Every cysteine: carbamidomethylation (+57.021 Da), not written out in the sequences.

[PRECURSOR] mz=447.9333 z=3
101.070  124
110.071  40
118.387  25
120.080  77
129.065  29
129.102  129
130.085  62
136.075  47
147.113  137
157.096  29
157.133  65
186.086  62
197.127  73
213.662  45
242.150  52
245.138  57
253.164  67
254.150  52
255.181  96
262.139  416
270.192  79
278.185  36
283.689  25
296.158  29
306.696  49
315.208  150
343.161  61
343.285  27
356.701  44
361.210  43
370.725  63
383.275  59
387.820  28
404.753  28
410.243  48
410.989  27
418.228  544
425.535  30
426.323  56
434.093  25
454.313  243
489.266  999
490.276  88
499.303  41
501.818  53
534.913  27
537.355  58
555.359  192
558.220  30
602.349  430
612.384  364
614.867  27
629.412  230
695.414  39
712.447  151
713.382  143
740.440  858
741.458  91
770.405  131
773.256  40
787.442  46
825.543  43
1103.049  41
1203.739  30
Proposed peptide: IRIATGQIAGVDK
Confidence: secure, 99%
Lower-ranked matches: none
Error: +0.4 ppm | Cleavages seen: 11 of 12 | Precursor neutral mass: 1340.778 Da | Order not shown by the fragments: I1-R2
Ion assignments:
m/z 147.113: y1
m/z 262.139: y2
m/z 361.210: y3
m/z 418.228: y4
m/z 489.266: y5
m/z 245.138: y5++
m/z 602.349: y6
m/z 787.442: y8
m/z 270.192: b2
m/z 383.275: b3
m/z 454.313: b4
m/z 555.359: b5
m/z 278.185: b5++
m/z 612.384: b6
m/z 306.696: b6++
m/z 740.440: b7
m/z 370.725: b7++
m/z 129.102: y1-H2O
m/z 130.085: y1-NH3
m/z 713.382: y7-NH3
m/z 356.701: y7-H2O++
m/z 770.405: y8-NH3
m/z 253.164: b2-NH3
m/z 537.355: b5-H2O
m/z 712.447: a7
m/z 129.065: int(AG)
m/z 157.096: int(GV)
m/z 186.086: int(GQ)
m/z 242.150: int(QI)
m/z 343.161: int(AGVD)
m/z 101.070: imm Q

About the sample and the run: Derived from Homo sapiens. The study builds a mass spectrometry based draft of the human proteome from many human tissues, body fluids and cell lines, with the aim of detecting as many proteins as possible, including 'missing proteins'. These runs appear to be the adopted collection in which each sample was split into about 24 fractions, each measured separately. Enzyme: trypsin. MS2 fragmentation method: HCD.